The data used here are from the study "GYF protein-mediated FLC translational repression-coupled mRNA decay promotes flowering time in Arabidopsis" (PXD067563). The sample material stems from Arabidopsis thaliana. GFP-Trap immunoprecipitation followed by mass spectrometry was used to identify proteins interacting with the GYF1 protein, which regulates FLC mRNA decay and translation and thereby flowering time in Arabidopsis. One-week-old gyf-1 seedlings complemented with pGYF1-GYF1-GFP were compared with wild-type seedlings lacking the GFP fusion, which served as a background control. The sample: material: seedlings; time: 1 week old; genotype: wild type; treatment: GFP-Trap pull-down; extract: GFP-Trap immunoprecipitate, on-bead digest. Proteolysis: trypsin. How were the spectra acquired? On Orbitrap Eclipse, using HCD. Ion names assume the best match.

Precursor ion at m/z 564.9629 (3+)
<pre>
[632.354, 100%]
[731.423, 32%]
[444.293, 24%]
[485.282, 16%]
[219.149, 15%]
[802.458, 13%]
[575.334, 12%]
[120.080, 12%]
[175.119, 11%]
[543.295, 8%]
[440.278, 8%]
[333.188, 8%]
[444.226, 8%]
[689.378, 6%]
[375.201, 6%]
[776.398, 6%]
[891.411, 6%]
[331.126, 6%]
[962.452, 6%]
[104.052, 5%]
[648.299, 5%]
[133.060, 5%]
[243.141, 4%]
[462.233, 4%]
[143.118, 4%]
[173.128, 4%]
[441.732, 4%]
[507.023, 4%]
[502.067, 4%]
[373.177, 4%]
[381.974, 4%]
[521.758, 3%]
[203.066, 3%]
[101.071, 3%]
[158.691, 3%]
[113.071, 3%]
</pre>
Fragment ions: y1 +R 175.12 | y4 +GVI 444.29 | y5 +M 575.33 | y6 +G 632.35 | y7 +V 731.42 | y8 +A 802.46 | b3 +FVQ 375.20 | b4 +S 462.23 | b8 891.41 | b9 +A 962.45 | b4-H2O 444.23 | b5-H2O 543.30 | a2 219.15 | int(SD) 203.07 | int(SDQ) 331.13 | Imm-Q 101.07 | Imm-M 104.05 | Imm-F 120.08
Top candidate: FVQSVSDQAVGMGVIR - 0.99
Mods: none | Chemical formula: C73H121N21O23S | Intensity explained: 75% | Cleavages seen: 8 of 15